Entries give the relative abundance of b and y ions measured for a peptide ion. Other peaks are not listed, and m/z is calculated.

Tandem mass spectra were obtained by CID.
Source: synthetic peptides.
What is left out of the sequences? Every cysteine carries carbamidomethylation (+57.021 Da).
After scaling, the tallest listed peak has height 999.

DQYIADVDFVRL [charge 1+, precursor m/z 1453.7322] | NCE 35
407.1561	1	b3
520.2402	9	b4
534.3398	360	y4
591.2773	4	b5
649.3668	30	y5
706.3043	9	b6
748.4352	570	y6
805.3727	16	b7
863.4622	46	y7
920.3996	4	b8
934.4993	27	y8
1047.5834	25	y9
1067.4680	11	b9
1166.5364	18	b10
1210.6466	57	y10
1322.6376	167	b11
1338.7052	999	y11

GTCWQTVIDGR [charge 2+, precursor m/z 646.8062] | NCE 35
232.1404	309	y2
280.1635	10	y5^2
319.1071	145	b3
347.1674	594	y3
460.2514	938	y4
505.1864	194	b4
559.3198	392	y5
567.7717	999	y9^2
618.2955	556	y10^2
633.2449	283	b5
660.3675	676	y6
734.2927	191	b6
788.4261	605	y7
833.3610	381	b7
946.4451	374	b8
974.5054	422	y8
1061.4720	223	b9
1118.4935	61	b10
1134.5360	29	y9

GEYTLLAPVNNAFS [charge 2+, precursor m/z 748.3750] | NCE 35
253.1183	28	y2
324.1554	10	y3
350.1347	28	b3
438.1983	32	y4
451.1823	68	b4
552.2413	89	y5
564.2664	126	b5
651.3097	48	y6
677.3505	856	b6
819.3995	999	y8
845.4404	19	b8
932.4836	135	y9
944.5088	79	b9
1045.5676	53	y10
1058.5516	21	b10
1146.6154	35	y11
1172.5946	15	b11
1243.6317	105	b12
1309.6787	1	y12
1390.7002	7	b13

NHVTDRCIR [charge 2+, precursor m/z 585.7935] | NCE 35
175.1190	72	y1
252.1091	282	b2
284.1297	10	b5^2
288.2030	60	y2
302.6710	42	y4^2
351.1775	199	b3
360.1845	37	y5^2
362.1803	10	b6^2
442.1956	81	b7^2
448.2337	172	y3
452.2252	55	b4
460.2426	72	y7^2
498.7376	193	b8^2
528.7720	227	y8^2
567.2521	999	b5
604.3348	739	y4
719.3617	14	y5
723.3533	60	b6
820.4094	27	y6
883.3839	22	b7
919.4778	19	y7
996.4680	199	b8

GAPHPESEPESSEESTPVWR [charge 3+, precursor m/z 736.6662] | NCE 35
279.1634	17	y4^2
295.1401	3	b6^2
329.6872	11	y5^2
361.1983	83	y2
363.1775	22	b4
373.2032	6	y6^2
403.1774	4	b8^2
460.2303	23	b5
460.2667	23	y3
502.2458	34	y8^2
516.2251	59	b10^2
545.7618	37	y9^2
557.3195	999	y4
559.7411	152	b11^2
589.2729	71	b6
589.2778	71	y10^2
603.2571	91	b12^2
653.7991	43	y11^2
658.3671	455	y5
667.7784	494	b13^2
676.3049	15	b7
702.3255	108	y12^2
732.2997	5	b14^2
745.3992	423	y6
766.8468	101	y13^2
775.8157	378	b15^2
805.3475	169	b8
810.3629	10	y14^2
826.3395	818	b16^2
874.4418	334	y7
874.8659	334	b17^2
902.4003	9	b9
923.4105	40	y16^2
924.4001	129	b18^2
991.9399	9	y17^2
1003.4843	111	y8
1017.4398	135	b19^2
1031.4429	139	b10
1040.4663	9	y18^2
1075.9849	8	y19^2
1090.5164	35	y9
1118.4749	71	b11
1177.5483	23	y10
1205.5070	26	b12
1306.5909	2	y11
1334.5496	14	b13
1463.5922	3	b14
1532.6864	1	y13
1651.6719	1	b16

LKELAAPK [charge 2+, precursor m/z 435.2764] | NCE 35
147.1128	11	y1
242.1863	176	b2
244.1656	102	y2
250.1656	1	y5^2
278.1787	1	b5^2
313.6972	3	b6^2
314.6869	2	y6^2
315.2027	58	y3
362.2236	2	b7^2
371.2289	76	b3
378.7343	237	y7^2
386.2398	65	y4
484.3130	26	b4
499.3239	140	y5
555.3501	31	b5
626.3872	95	b6
628.3665	999	y6
723.4399	15	b7
756.4614	39	y7

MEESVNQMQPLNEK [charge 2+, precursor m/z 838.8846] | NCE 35
261.0904	16	b2
276.1554	16	y2
390.1329	111	b3
390.1983	111	y3
430.2207	7	y7^2
477.1650	16	b4
494.2500	2	y8^2
503.2824	15	y4
551.2715	6	y9^2
576.2334	31	b5
600.3351	999	y5
644.3217	5	y11^2
690.2763	27	b6
708.8430	53	y12^2
728.3937	151	y6
773.3643	17	y13^2
818.3349	46	b7
859.4342	151	y7
949.3754	68	b8
987.4928	92	y8
1077.4340	319	b9
1101.5358	368	y9
1174.4867	7	b10
1200.6041	39	y10
1287.5708	132	b11
1287.6361	132	y11
1401.6138	45	b12
1416.6787	20	y12
1530.6562	25	b13
1545.7213	1	y13

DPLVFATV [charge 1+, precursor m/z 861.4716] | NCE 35
290.1711	2	y3
326.1711	96	b3
425.2395	218	b4
437.2395	29	y4
536.3079	28	y5
572.3079	277	b5
643.3450	882	b6
649.3920	8	y6
744.3926	999	b7
746.4447	10	y7

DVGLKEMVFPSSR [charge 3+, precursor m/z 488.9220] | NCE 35
175.0951	27	y3^2
175.1190	27	y1
215.1026	105	b2
223.6215	277	y4^2
257.1552	7	b5^2
262.1510	24	y2
272.1241	20	b3
297.1557	518	y5^2
346.6899	21	y6^2
349.1830	99	y3
385.2082	44	b4
387.1967	29	b7^2
412.2102	17	y7^2
436.7310	275	b8^2
446.2358	999	y4
476.7315	52	y8^2
513.3031	17	b5
540.7789	59	y9^2
558.7916	45	b10^2
593.3042	295	y5
597.3210	16	y10^2
602.3076	91	b11^2
625.8317	531	y11^2
642.3457	9	b6
675.3659	23	y12^2
692.3726	18	y6
773.3862	86	b7
823.4131	1	y7
872.4546	368	b8
952.4557	1	y8
1019.5230	114	b9

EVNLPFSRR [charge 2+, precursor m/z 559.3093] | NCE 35
175.1190	66	y1
229.1183	26	b2
283.1639	2	y4^2
331.2201	9	y2
331.6903	111	y5^2
343.1612	178	b3
388.2323	113	y6^2
418.2521	17	y3
445.2538	132	y7^2
456.2453	36	b4
472.2534	1	b8^2
494.7880	999	y8^2
553.2980	2	b5
565.3205	6	y4
662.3733	233	y5
700.3665	4	b6
775.4573	27	y6
787.3985	1	b7
889.5002	20	y7
943.4996	126	b8

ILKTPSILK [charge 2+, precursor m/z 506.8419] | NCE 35
147.1128	20	y1
227.1754	169	b2
260.1969	57	y2
277.1891	5	b5^2
279.1865	3	y5^2
355.2704	59	b3
373.2809	20	y3
377.2471	19	b7^2
393.7578	879	y7^2
433.7891	15	b8^2
450.2999	454	y8^2
456.3181	154	b4
460.3130	46	y4
553.3708	9	b5
557.3657	386	y5
640.4028	117	b6
658.4134	754	y6
753.4869	67	b7
786.5084	999	y7
866.5710	92	b8
899.5924	68	y8

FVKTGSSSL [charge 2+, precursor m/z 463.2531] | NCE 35
132.1019	5	y1
219.1339	486	y2
247.1441	301	b2
267.1577	3	b5^2
306.1660	13	y3
310.6738	2	b6^2
340.1847	1	y7^2
354.1898	2	b7^2
375.2391	53	b3
393.1980	11	y4
397.7058	55	b8^2
450.2195	10	y5
476.2867	13	b4
533.3082	27	b5
551.2672	113	y6
620.3402	29	b6
679.3621	999	y7
707.3723	56	b7
778.4305	33	y8
794.4043	101	b8

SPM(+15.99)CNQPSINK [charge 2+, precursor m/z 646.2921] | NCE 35
185.0921	6	b2
261.1557	208	y2
279.6659	2	y5^2
332.1275	16	b3
374.2398	54	y3
461.2718	73	y4
492.1581	34	b4
554.2497	565	y9^2
558.3246	999	y5
602.7761	341	y10^2
606.2010	114	b5
686.3832	57	y6
734.2596	476	b6
800.4261	164	y7
831.3124	26	b7
918.3444	39	b8
960.4567	234	y8
1031.4285	168	b9
1107.4922	86	y9
1145.4714	68	b10
1204.5449	2	y10